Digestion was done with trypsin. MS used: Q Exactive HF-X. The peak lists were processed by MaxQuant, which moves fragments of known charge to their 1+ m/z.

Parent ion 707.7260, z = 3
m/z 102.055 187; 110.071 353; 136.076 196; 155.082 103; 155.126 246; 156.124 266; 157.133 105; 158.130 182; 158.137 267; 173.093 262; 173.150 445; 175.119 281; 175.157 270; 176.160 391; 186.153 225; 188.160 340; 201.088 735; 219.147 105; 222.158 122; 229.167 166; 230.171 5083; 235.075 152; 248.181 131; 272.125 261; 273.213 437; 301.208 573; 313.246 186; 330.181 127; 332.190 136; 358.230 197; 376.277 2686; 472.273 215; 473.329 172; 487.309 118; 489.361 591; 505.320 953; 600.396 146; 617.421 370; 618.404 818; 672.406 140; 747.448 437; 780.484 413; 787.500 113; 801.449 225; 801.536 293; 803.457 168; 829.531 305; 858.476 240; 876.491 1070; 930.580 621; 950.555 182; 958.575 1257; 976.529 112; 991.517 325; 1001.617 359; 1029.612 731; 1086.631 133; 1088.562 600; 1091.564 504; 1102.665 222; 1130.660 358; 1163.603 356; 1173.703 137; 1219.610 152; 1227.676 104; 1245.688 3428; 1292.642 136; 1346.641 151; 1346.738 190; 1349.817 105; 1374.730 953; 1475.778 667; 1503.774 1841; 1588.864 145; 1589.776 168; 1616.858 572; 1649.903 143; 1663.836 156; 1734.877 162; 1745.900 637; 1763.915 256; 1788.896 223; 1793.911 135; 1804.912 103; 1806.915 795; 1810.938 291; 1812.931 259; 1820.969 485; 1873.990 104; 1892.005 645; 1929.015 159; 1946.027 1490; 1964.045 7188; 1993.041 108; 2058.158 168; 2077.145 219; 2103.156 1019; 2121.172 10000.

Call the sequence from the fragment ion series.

The precursor appears at m/z 707.7260 with charge 3+; its neutral mass is 2120.156 Da.

Reading the y ions from the C-terminus, with water plus a proton (19.018) as the start:
y1 376.277: +357.259 = K(+229.16)
y2 505.320: +129.043 = E
y3 618.404: +113.084 = L/I
y4 747.448: +129.044 = E
y5 876.491: +129.043 = E
y6 991.517: +115.026 = D
y8 1163.603: +172.086 = possibly A + T (order not shown)
y9 1292.642: +129.039 = E
y10 1649.903: +357.261 = K(+229.16)
y12 1820.969: +171.066 = possibly G + N (order not shown)
From the final y ion to the whole peptide (MH+): 300.19 = A with the terminal +229.16

The b-ion series, read from the N-terminus, with a start of 1.007 (one proton):
b1 301.208: +300.201 = A with the terminal +229.16
b2 358.230: +57.022 = G
b3 472.273: +114.043 = N
b4 829.531: +357.258 = K(+229.16)
b5 958.575: +129.044 = E
b6 1029.612: +71.037 = A
b7 1130.660: +101.048 = T
b8 1245.688: +115.028 = D
b9 1374.730: +129.042 = E
b10 1503.774: +129.044 = E
b11 1616.858: +113.084 = L/I
b12 1745.900: +129.042 = E
The whole peptide (MH+ - H2O) lies 357.25 above the last b ion, matching K(+229.16)

The matched peptide is (tmt)-AGNK(tmt)EATDEELEK(tmt), calculated mass 2120.157 Da. The ladders do not distinguish L from I.

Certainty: almost certain
Fragment assignments: 102.06 -> immonium E, 230.17 -> intact tag, 273.21 -> a(1)+, 301.21 -> b(1)+, 358.23 -> b(2)+, 376.28 -> y(1)+, 472.27 -> b(3)+, 487.31 -> y(2)-H2O+, 505.32 -> y(2)+, 600.40 -> y(3)-H2O+, 618.40 -> y(3)+, 747.45 -> y(4)+, 801.54 -> a(4)+, 829.53 -> b(4)+, 858.48 -> y(5)-H2O+, 876.49 -> y(5)+, 930.58 -> a(5)+, 958.58 -> b(5)+, 991.52 -> y(6)+, 1001.62 -> a(6)+, 1029.61 -> b(6)+, 1102.67 -> a(7)+, 1130.66 -> b(7)+, 1163.60 -> y(8)+, 1227.68 -> b(8)-H2O+, 1245.69 -> b(8)+, 1292.64 -> y(9)+, 1346.74 -> a(9)+, 1374.73 -> b(9)+, 1475.78 -> a(10)+, 1503.77 -> b(10)+, 1588.86 -> a(11)+, 1616.86 -> b(11)+, 1649.90 -> y(10)+, 1745.90 -> b(12)+, 1820.97 -> y(12)+, 2121.17 -> precursor+